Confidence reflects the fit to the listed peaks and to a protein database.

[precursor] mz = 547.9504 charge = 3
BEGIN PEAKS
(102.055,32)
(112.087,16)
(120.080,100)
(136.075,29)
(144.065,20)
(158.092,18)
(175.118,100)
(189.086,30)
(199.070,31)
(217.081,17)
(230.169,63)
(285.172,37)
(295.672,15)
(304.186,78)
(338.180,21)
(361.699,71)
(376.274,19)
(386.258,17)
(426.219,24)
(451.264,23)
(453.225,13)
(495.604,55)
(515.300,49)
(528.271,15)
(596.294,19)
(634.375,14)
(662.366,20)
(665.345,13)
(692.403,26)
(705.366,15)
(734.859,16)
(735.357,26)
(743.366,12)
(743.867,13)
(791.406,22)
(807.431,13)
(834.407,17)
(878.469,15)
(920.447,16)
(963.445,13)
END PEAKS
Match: [+229.1629]-DK[+42.0106]FEEDRIYR [90%]
PTMs: a TMT 6/10/11-plex tag on the N-terminus and acetylation on K2
Chemical formula: C70[13C]4H113N18[15N]O23
Mass error: -4.1 ppm
Backbone bonds with an ion: 8 of 9
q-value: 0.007
Protein: Acetyl-CoA carboxylase 1 (Acaca, Q5SWU9)
Taxon: Mus musculus
Stretches of unproven order: D1-K2
Peak identities:
102.06 → imm. E
112.09 → imm. R-NH3
120.08 → imm. F
136.08 → imm. Y
158.09 → y1-NH3
175.12 → y1
230.17 → whole tag
295.67 → y4-NH3++
304.19 → y4++
338.18 → y2
361.70 → y5++
426.22 → y6++
451.26 → y3
515.30 → b2
596.29 → b7++
634.38 → a3
662.37 → b3
705.37 → y5-NH3
791.41 → b4
834.41 → y6-NH3
920.45 → b5
963.45 → y7-NH3

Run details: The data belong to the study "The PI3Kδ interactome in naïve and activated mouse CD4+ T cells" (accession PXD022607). Sample from Mus musculus. Sample details: material: CD4+ T cell blasts; extract: streptavidin affinity purification; mixed: p110δ-AviTag vs control pull-down, unstimulated vs TCR-stimulated. Proteolytic enzyme: trypsin. Peptides were fragmented with HCD and the spectra were recorded on Q Exactive Plus.